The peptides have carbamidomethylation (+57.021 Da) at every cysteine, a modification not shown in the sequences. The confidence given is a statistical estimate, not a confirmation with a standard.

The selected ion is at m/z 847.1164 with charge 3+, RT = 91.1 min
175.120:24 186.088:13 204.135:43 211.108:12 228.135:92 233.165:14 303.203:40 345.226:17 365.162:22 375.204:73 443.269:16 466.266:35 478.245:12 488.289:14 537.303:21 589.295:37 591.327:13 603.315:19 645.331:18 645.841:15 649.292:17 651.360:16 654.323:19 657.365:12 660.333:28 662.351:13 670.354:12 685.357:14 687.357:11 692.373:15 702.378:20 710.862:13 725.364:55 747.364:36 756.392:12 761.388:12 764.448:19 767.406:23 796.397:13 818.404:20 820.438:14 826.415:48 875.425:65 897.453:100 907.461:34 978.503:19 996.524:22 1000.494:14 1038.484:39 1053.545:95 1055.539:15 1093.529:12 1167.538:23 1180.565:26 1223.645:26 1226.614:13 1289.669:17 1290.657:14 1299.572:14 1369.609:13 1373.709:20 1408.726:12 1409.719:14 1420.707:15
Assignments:
m/z 204.135: y2
m/z 303.203: y3
m/z 466.266: y4
m/z 537.303: y5
m/z 725.364: y7
m/z 826.415: y8
m/z 897.453: y9
m/z 996.524: y10
m/z 1053.545: y11
m/z 1223.645: y13
m/z 1408.726: y15
m/z 228.135: b2
m/z 375.204: b3
m/z 488.289: b4
m/z 603.315: b5
m/z 702.378: b6
m/z 1373.709: b14
m/z 978.503: y10-H2O
m/z 211.108: b2-NH3
m/z 685.357: b6-NH3
m/z 756.392: b7-NH3
m/z 186.088: int(GQ)
m/z 1409.719: y15 isotope
Candidates, best first:
1. LNFIDVATGSLGQGLGVATGMAYVGK (99%)
Formula: C113H183N29O35S
Precursor mass error: +4.8 ppm
Share of listed intensity explained: 51%
Cleavages seen: 17 of 25
Measured neutral mass: 2538.327 Da
Order not shown by the fragments: L1-N2, A7-L11, G12-Q13, G20-M21, G25-K26

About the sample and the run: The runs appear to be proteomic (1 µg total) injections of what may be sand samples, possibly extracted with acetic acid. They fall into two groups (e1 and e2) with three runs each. The proteins had been digested by trypsin. Fragmented by HCD.